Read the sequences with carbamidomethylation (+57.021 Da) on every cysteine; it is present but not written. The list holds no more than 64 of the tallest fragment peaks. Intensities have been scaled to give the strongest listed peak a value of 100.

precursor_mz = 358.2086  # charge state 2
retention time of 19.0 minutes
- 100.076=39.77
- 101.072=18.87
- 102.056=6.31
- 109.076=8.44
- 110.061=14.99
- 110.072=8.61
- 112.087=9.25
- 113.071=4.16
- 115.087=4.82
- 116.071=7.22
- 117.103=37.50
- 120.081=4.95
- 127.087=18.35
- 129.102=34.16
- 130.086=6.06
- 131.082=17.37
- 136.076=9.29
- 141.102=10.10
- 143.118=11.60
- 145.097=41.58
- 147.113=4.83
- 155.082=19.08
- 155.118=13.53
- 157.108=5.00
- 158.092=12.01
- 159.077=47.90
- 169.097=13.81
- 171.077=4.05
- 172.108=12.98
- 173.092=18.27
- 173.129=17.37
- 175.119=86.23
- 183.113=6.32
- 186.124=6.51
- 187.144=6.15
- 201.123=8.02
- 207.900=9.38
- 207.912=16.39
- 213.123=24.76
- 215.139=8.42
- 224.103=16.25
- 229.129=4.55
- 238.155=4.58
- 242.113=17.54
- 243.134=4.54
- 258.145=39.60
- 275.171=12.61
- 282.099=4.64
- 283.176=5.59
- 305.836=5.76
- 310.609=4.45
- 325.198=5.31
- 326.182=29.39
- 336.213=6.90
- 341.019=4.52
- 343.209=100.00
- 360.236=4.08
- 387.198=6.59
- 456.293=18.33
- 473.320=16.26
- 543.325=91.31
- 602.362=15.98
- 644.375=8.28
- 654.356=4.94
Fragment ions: 175.119 is y1, 343.209 is y3, 456.293 is y4, 543.325 is y5, 644.375 is y6, 173.092 is b2, 157.108 is y1-H2O, 158.092 is y1-NH3, 229.129 is y2-NH3, 325.198 is y3-H2O, 326.182 is y3-NH3, 155.082 is b2-H2O, 242.113 is b3-H2O, 145.097 is a2, 141.102 is internal PA-CO, 169.097 is internal PA, 173.129 is internal SI-CO, 183.113 is internal SI-H2O, 201.123 is internal SI, 112.087 is immonium R-NH3
Best match: ATSIPAR - high
Monoisotopic mass: 714.4024 Da | Protein match: Probable non-functional immunoglobulin kappa variable 3-7 (IGKV3-7, A0A075B6H7) | Position in protein: 76-82 | Order taken from the database: P5-A6

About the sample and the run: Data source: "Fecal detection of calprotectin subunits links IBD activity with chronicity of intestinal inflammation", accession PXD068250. The sample comes from Homo sapiens. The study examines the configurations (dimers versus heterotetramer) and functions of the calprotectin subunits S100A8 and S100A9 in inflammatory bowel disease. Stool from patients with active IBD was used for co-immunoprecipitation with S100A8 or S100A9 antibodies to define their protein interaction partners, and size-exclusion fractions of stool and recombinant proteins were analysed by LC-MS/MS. The protease used was trypsin. Peptides were fragmented with HCD and the spectra were recorded on Orbitrap Eclipse.